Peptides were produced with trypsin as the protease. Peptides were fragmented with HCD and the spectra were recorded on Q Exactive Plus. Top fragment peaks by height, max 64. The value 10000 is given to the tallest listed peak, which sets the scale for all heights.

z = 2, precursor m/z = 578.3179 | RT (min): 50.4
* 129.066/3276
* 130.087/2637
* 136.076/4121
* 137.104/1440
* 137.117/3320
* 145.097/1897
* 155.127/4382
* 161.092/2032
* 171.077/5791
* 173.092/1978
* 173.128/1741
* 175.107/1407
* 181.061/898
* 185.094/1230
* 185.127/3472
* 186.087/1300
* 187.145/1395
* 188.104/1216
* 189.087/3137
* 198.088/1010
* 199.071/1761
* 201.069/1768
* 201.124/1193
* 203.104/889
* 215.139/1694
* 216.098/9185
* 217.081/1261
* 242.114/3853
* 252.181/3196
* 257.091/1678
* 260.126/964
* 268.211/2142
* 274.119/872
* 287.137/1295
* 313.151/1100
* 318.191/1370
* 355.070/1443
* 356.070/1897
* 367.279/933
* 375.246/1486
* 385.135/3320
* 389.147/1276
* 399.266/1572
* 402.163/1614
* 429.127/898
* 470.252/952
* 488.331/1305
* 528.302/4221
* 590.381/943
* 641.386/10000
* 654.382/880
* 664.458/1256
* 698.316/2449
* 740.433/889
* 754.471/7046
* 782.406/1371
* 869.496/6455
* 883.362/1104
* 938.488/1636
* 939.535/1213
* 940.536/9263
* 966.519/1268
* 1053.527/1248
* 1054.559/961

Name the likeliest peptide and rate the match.
1. TNADIIETLR(+10.01), probability 99%

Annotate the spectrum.
y1 = 185.127, int(NA) = 186.087, int(TL-CO) = 187.145, a2 = 188.104, b2-H2O = 198.088, b2-NH3 = 199.071, int(TL) = 215.139, b2 = 216.098, b3 = 287.137, b4-NH3 = 385.135, b4 = 402.163, y4 = 528.302, y5 = 641.386, y6 = 754.471, y7 = 869.496, y8 = 940.536